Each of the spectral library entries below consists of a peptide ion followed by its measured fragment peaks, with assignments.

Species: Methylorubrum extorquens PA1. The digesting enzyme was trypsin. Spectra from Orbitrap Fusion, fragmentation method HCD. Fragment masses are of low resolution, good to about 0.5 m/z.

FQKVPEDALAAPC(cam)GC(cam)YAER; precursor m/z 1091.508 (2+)
120.1	27	?
129.2	6	?
165.1	7	?
169.2	9	?
175.2	13	y1
229.0	6	?
260.1	6	?
276.1	40	b2
375.2	6	y3
376.1	5	?
384.3	14	?
404.2	29	b3
441.1	6	?
485.2	9	b4-18
503.3	92	b4
514.4	8	?
515.2	8	?
527.9	8	?
537.0	9	?
551.2	7	?
551.9	6	?
556.0	7	?
565.6	7	?
583.1	7	?
599.3	9	?
605.3	8	?
621.3	8	?
627.1	6	?
633.4	8	?
634.5	11	y11^2+ or b12^2+
641.1	6	?
659.5	7	?
718.3	8	y13-18^2+
724.6	7	?
725.6	6	?
734.0	5	?
800.4	7	?
802.9	5	?
808.7	6	?
819.3	12	?
823.6	7	?
836.7	6	?
840.4	12	y15^2+
845.7	7	?
857.4	6	?
860.5	11	?
861.5	9	?
862.6	10	?
863.5	8	?
881.4	11	?
887.3	8	?
906.2	14	?
907.6	8	?
912.4	10	?
913.5	8	?
915.3	15	y7
925.1	10	?
927.9	15	?
933.4	6	?
941.4	10	?
960.8	9	?
976.5	7	?
978.3	5	?
991.7	11	?
993.6	8	?
1010.0	6	?
1011.6	7	b9-17
1012.5	32	y8
1022.2	11	?
1022.8	10	?
1028.5	13	b9
1030.7	27	?
1031.4	10	?
1033.1	6	?
1033.8	6	?
1039.6	100	?
1040.6	43	?
1041.5	12	?
1048.9	8	?
1050.6	12	?
1053.3	9	?
1054.0	7	?
1073.6	5	?
1074.7	6	?
1083.2	11	?
1088.8	20	?
1093.6	8	?
1143.7	46	?
1144.7	15	?
1154.7	14	?
1170.8	9	?
1199.6	11	?
1214.2	8	?
1259.8	10	?
1320.6	5	y12-18
1338.6	19	y12
1428.9	9	?
1527.8	8	?
1679.7	73	y15
1680.8	28	y15 isotope
How sure: 0.99

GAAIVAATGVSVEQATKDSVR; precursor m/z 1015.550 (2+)
169.2	20	?
171.1	19	?
175.1	13	y1
197.2	11	?
199.2	26	?
200.2	15	?
213.2	9	?
226.2	8	?
261.1	9	?
271.0	8	?
280.1	9	?
285.1	19	?
298.1	87	?
299.1	26	?
310.2	10	?
313.1	43	b4
338.1	13	?
361.1	16	y3
367.4	8	?
370.1	10	?
375.2	34	?
381.3	9	?
383.2	14	?
384.2	19	a5
399.1	8	?
400.2	9	?
411.2	29	?
412.3	22	?
424.2	8	?
438.1	13	?
441.2	22	?
442.1	13	?
455.3	10	a6
470.1	11	?
474.3	28	?
476.4	11	y4
483.3	22	b6
494.2	8	?
509.3	8	?
512.3	11	?
525.2	11	?
526.3	16	a7
554.5	12	b7
596.2	13	?
604.4	8	y5
633.6	13	?
644.3	12	?
655.3	12	b8
683.9	61	?
684.5	45	a9
692.8	9	?
694.6	9	b9-18
705.5	11	y6
710.3	10	?
727.4	41	?
728.4	9	?
739.0	11	y14^2+
758.8	23	?
759.7	11	?
767.9	66	?
768.7	8	?
774.5	8	y15^2+
793.2	12	?
798.5	14	?
810.0	24	y16^2+
811.4	13	b10
831.2	11	?
840.1	28	?
841.5	10	?
855.5	52	?
856.4	19	?
859.6	15	y17^2+
894.5	12	?
904.7	10	y8
916.2	11	y18^2+
918.5	20	?
926.6	8	?
956.5	100	?
957.5	28	?
997.7	8	b12
1006.6	42	precursor-18^2+
1033.6	27	y9
1065.5	39	?
1069.6	46	?
1070.7	17	?
1136.6	20	?
1168.7	14	?
1219.6	51	y11
1220.6	16	y11 isotope
1237.6	20	b14-17
1318.8	11	y12
1366.7	85	?
1367.8	22	?
1375.9	43	y13
1376.8	15	y13 isotope
1476.8	32	y14
1477.8	9	y14 isotope
1547.9	17	y15
1618.9	13	y16
1718.0	11	y17
How sure: 0.99

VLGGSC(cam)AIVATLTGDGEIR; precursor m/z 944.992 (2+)
120.1	11	?
141.2	13	?
145.4	10	?
173.1	16	?
185.1	20	?
186.1	11	?
191.1	13	?
199.0	19	?
214.0	14	?
227.4	10	?
228.1	13	?
270.2	17	?
286.0	27	?
297.6	12	?
316.0	13	?
318.2	17	?
345.2	11	?
360.1	18	?
361.2	12	?
369.1	26	?
376.5	10	?
414.1	14	?
420.3	10	?
425.3	10	?
433.2	15	?
467.5	11	?
469.0	14	?
474.3	31	y4
481.0	10	?
487.5	11	?
489.1	22	?
499.2	18	?
514.2	19	?
528.2	16	?
529.5	12	?
546.4	23	a6
553.2	14	?
554.5	10	?
559.1	20	?
560.0	10	?
588.3	13	?
589.5	25	y5
598.0	19	?
600.3	11	?
618.3	20	?
622.5	24	?
627.3	13	?
631.6	11	?
634.3	27	?
645.3	17	b7
646.4	19	y6
657.9	20	?
673.2	11	?
680.7	10	?
684.8	12	?
697.4	19	?
714.3	11	?
724.5	31	?
727.5	18	?
730.6	14	?
745.2	14	?
747.5	29	y7
748.4	16	y7 isotope
758.3	36	?
759.9	14	?
775.0	12	?
784.4	12	?
786.4	15	?
803.5	13	?
822.4	10	?
828.7	16	?
840.0	12	?
860.6	55	y8
861.5	26	y8 isotope
869.2	30	?
876.3	17	?
880.8	11	?
894.4	18	?
923.5	11	?
936.5	52	precursor-18^2+
938.1	30	?
940.8	11	?
961.6	28	y9
962.6	16	y9 isotope
1010.4	16	?
1011.7	10	b11-18
1032.6	95	y10
1033.7	11	y10 isotope
1060.6	14	?
1075.6	11	?
1086.9	32	?
1131.7	100	y11
1132.7	34	y11 isotope
1174.6	12	?
1203.6	11	?
1221.7	14	?
1244.8	56	y12
1315.7	13	y13
1415.9	10	b15
1475.8	10	y14
How sure: 0.99

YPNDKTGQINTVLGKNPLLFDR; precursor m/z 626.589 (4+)
120.2	50	F immonium
129.2	42	?
136.1	72	Y immonium
175.2	34	y1
183.1	17	?
185.2	32	?
186.2	22	?
187.1	18	?
201.2	23	?
213.3	49	?
233.2	22	a2
261.1	16	b2
297.1	18	?
308.3	19	?
312.3	20	?
345.2	13	?
350.0	16	?
380.8	68	y6^2+
383.1	16	?
421.2	22	?
427.4	18	?
429.5	14	?
435.2	15	?
437.3	40	y3
438.2	16	y3 isotope
459.1	14	?
471.4	14	?
478.2	15	?
486.5	18	?
487.5	24	?
495.3	24	?
498.1	21	?
509.4	17	b9^2+
515.2	25	?
521.8	30	?
530.5	13	y9^2+
550.4	72	y4
551.3	26	y4 isotope
554.8	24	?
567.6	19	?
570.4	19	?
576.4	25	?
577.8	17	?
581.8	32	?
586.1	65	?
587.0	69	y10^2+
595.7	14	?
599.6	21	?
602.9	21	?
608.1	19	?
608.9	17	?
614.7	18	?
615.4	27	?
620.5	14	?
622.1	19	?
636.7	16	y11^2+
637.4	19	?
644.3	14	?
663.4	20	y5
666.5	17	b12^2+
669.5	14	?
687.1	18	y12^2+
700.9	17	?
710.6	28	?
717.0	15	?
729.3	33	?
734.2	29	?
735.2	16	?
742.7	15	?
744.0	27	y13^2+
746.7	21	?
756.6	13	?
760.5	100	y6
761.5	25	y6 isotope
775.1	33	?
776.2	15	?
781.1	33	y21^3+
781.8	18	?
786.5	15	?
797.0	20	?
810.0	14	?
813.4	28	?
815.5	15	b15^2+
816.8	18	?
822.6	42	?
844.1	24	?
854.4	13	?
855.8	30	?
870.6	69	?
872.8	14	b16^2+
874.5	36	y7
875.6	24	y7 isotope
879.7	17	?
889.2	45	?
893.3	27	y16^2+
941.6	51	?
942.6	19	?
943.9	14	?
1040.8	31	?
1172.7	14	y10
How sure: 0.99

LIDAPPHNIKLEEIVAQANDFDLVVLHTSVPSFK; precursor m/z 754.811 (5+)
120.1	17	F immonium
171.2	12	?
172.2	11	?
199.2	100	a2
200.2	34	?
227.1	14	b2
228.5	20	?
229.3	10	?
271.0	19	?
342.2	32	b3
359.2	15	?
360.1	14	?
372.3	16	?
377.1	13	?
378.2	11	?
413.2	16	b4
451.6	15	?
471.1	10	?
478.1	76	y4
479.1	21	y4 isotope
505.3	12	?
551.2	13	?
557.6	24	?
558.2	21	?
562.4	15	?
577.2	16	y5
586.5	24	?
587.4	12	?
589.5	11	?
607.1	15	?
608.1	18	?
613.7	13	?
615.1	12	?
622.9	23	?
635.8	11	?
657.7	16	?
658.9	10	?
661.8	41	?
663.4	22	?
664.3	34	y6
667.2	29	?
672.2	32	?
694.8	24	?
713.2	11	?
715.0	10	?
722.2	25	?
729.2	26	?
734.4	17	?
735.1	11	?
736.2	46	b13^2+
741.4	21	?
757.2	13	?
765.6	19	?
767.8	12	?
771.7	22	?
772.9	10	?
779.3	16	?
785.4	11	?
792.7	36	b14^2+
793.5	18	?
795.5	48	?
820.0	10	?
828.9	20	?
829.7	11	?
836.4	13	?
842.2	36	b15^2+
843.0	24	?
852.9	25	?
859.6	20	?
877.3	13	?
886.8	15	?
902.4	26	y8
904.9	14	?
909.7	41	y16^2+
911.1	10	?
915.1	14	?
933.0	11	?
937.2	10	?
941.7	15	b17^2+
942.6	16	?
945.3	43	y17^2+
946.0	12	?
979.1	33	?
991.7	12	?
1000.7	14	?
1014.7	20	?
1015.5	29	y9
1016.7	16	y9 isotope
1036.5	17	?
1045.3	25	?
1046.0	11	?
1086.1	14	?
1099.7	13	b10
1109.7	10	?
1114.9	12	?
1115.8	14	?
1116.8	11	?
1171.8	11	?
1214.1	10	?
1214.9	29	?
How sure: 0.99

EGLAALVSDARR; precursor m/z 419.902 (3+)
115.1	5	?
120.1	10	?
121.2	3	?
127.2	3	?
129.3	5	?
130.1	8	?
136.2	6	?
141.2	4	?
143.1	7	?
147.1	7	?
149.0	17	?
157.1	14	?
159.1	28	a2
169.1	10	b2-18
171.2	5	?
175.1	26	y1
176.1	3	?
185.1	21	?
186.2	3	?
187.1	8	b2
201.7	43	y3^2+
211.2	4	?
213.0	5	?
242.2	3	?
246.2	5	?
249.1	3	?
250.3	3	?
251.1	3	?
254.1	16	?
255.1	3	?
256.1	8	?
259.1	3	?
260.1	6	?
267.1	4	?
272.2	3	?
282.1	22	b3-18
283.1	6	?
284.2	6	?
296.2	4	?
302.7	14	y5^2+
308.0	3	?
314.1	5	?
319.1	5	?
325.0	10	?
326.3	3	?
335.0	3	?
342.2	3	?
343.3	4	?
348.1	10	?
352.3	46	y6^2+
353.1	15	?
354.1	6	?
355.2	3	?
356.8	5	?
371.2	3	?
380.1	5	?
384.2	3	?
385.2	6	?
389.1	3	?
397.3	5	?
399.9	3	?
402.2	10	y3
403.1	4	y3 isotope
407.9	3	?
408.8	70	y7^2+
411.2	8	?
424.1	7	?
430.2	3	?
435.7	5	?
442.3	3	b5
444.4	92	y8^2+
445.2	3	?
448.1	4	?
470.5	5	?
479.9	100	y9^2+
500.3	4	?
508.4	7	?
517.1	3	y4
519.4	5	?
520.2	3	?
526.3	13	?
536.2	6	?
536.8	5	?
544.3	3	?
562.3	3	?
565.2	8	y11^2+
569.1	4	?
580.4	4	?
586.3	8	?
587.3	21	y5-17
588.4	4	y5-17 isotope
604.3	8	y5
605.5	3	y5 isotope
642.4	3	?
685.4	3	?
686.4	10	?
687.4	6	?
690.6	3	?
703.3	5	y6
712.4	7	?
How sure: 0.99